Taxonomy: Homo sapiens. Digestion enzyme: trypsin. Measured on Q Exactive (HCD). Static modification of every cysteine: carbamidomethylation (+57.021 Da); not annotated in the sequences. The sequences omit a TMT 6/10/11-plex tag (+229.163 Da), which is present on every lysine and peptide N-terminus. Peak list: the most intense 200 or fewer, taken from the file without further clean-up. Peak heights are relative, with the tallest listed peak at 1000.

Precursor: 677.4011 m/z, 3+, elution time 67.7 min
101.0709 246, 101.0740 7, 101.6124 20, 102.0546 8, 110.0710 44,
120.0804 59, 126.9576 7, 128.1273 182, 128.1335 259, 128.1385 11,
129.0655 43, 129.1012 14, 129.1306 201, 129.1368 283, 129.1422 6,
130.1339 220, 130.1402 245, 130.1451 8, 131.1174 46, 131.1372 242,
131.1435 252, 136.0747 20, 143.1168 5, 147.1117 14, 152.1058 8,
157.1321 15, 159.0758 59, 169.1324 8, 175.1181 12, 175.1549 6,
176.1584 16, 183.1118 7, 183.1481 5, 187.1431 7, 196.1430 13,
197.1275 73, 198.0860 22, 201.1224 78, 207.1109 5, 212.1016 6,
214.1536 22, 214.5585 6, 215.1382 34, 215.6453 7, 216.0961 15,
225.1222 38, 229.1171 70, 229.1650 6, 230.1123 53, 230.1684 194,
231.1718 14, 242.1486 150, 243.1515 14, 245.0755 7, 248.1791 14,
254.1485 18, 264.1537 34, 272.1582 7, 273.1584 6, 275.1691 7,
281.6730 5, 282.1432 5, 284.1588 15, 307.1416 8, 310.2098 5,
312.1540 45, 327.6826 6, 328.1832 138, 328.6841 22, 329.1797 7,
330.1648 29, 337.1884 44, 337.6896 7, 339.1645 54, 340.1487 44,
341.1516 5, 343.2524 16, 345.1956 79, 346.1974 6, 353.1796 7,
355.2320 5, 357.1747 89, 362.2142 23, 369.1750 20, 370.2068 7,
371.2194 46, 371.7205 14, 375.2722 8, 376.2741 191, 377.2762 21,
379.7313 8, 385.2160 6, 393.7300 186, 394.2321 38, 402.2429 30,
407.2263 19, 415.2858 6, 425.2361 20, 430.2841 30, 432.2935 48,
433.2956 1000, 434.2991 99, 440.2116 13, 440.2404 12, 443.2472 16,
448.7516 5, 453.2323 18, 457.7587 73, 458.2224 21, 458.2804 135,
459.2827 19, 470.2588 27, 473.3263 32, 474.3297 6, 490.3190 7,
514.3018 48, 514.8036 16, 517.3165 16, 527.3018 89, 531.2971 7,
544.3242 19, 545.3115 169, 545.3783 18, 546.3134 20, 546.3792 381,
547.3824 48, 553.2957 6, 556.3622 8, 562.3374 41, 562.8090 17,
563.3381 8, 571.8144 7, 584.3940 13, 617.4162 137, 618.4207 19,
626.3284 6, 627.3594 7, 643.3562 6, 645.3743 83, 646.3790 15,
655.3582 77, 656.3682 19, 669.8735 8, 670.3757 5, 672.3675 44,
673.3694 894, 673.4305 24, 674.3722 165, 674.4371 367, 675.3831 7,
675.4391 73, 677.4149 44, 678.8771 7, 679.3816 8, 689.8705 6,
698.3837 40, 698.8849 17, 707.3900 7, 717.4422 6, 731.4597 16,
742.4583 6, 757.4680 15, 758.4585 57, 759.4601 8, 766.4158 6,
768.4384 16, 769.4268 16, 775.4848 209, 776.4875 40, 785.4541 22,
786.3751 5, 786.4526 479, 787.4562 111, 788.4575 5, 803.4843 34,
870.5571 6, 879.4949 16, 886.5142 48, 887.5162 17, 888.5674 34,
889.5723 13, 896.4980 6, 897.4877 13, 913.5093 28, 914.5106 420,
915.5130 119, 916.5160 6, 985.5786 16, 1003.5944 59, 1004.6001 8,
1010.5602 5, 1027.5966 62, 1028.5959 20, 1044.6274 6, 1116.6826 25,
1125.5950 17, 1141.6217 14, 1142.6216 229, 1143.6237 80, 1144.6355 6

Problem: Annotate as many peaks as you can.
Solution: 376.2741: y1+ | 433.2956: y2+ | 546.3792: y3+ | 617.4162: y4+ | 674.4371: y5+ | 775.4848: y6+ | 888.5674: y7+ | 1003.5944: y8+ | 1116.6826: y9+ | 345.1956: b1+ | 458.2804: b2+ | 545.3115: b3+ | 673.3694: b4+ | 786.4526: b5+ | 914.5106: b6+ | 1027.5966: b7+ | 1142.6216: b8+ | 415.2858: y2-H2O+ | 757.4680: y6-H2O+ | 758.4585: y6-NH3+ | 379.7313: y6-NH3++ | 870.5571: y7-H2O+ | 985.5786: y8-H2O+ | 527.3018: b3-H2O+ | 655.3582: b4-H2O+ | 768.4384: b5-H2O+ | 769.4268: b5-NH3+ | 896.4980: b6-H2O+ | 897.4877: b6-NH3+ | 1010.5602: b7-NH3+ | 1125.5950: b8-NH3+ | 430.2841: a2+ | 517.3165: a3+ | 645.3743: a4+ | 886.5142: a6+ | 129.0655: internal-GA | 159.0758: internal-TG | 183.1118: internal-IS-H2O | 187.1431: internal-LT-CO | 197.1275: internal-LT-H2O | 198.0860: internal-SQ-H2O | 201.1224: internal-IS | 212.1016: internal-TGA-H2O | 214.1536: internal-QL-CO | 215.1382: internal-LT | 216.0961: internal-SQ | 229.1171: internal-ID | 230.1123: internal-TGA | 242.1486: internal-QL | 254.1485: internal-LTG-H2O | 272.1582: internal-LTG | 312.1540: internal-DLT-H2O | 329.1797: internal-ISQ | 330.1648: internal-DLT | 355.2320: internal-LQI | 357.1747: internal-QID | 370.2068: internal-QLQ | 443.2472: internal-IDLT | 470.2588: internal-LQID | 101.0709: Imm-Q | 230.1684: cleaved tag | 128.1273: tag reporter | 128.1335: tag reporter | 128.1385: tag reporter | 129.1306: tag reporter | 129.1368: tag reporter | 129.1422: tag reporter | 130.1339: tag reporter | 130.1402: tag reporter | 130.1451: tag reporter | 131.1372: tag reporter | 131.1435: tag reporter | 231.1718: cleaved tag iso1 | 243.1515: internal-QL iso1 | 346.1974: b1+ iso1 | 377.2762: y1+ iso1 | 434.2991: y2+ iso1 | 459.2827: b2+ iso1 | 546.3134: b3+ iso1 | 547.3824: y3+ iso1 | 618.4207: y4+ iso1 | 646.3790: a4+ iso1 | 674.3722: b4+ iso1 | 675.4391: y5+ iso1 | 759.4601: y6-NH3+ iso1 | 776.4875: y6+ iso1 | 787.4562: b5+ iso1 | 788.4575: b5+ iso2 | 887.5162: a6+ iso1 | 889.5723: y7+ iso1 | 915.5130: b6+ iso1 | 916.5160: b6+ iso2 | 1004.6001: y8+ iso1 | 1028.5959: b7+ iso1 | 1143.6237: b8+ iso1 | 1144.6355: b8+ iso2

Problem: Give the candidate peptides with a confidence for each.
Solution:
1. DISQLQIDLTGALGK [0.99]

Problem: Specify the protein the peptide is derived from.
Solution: Tetratricopeptide repeat protein 27 (TTC27, Q6P3X3), residues 259 to 273.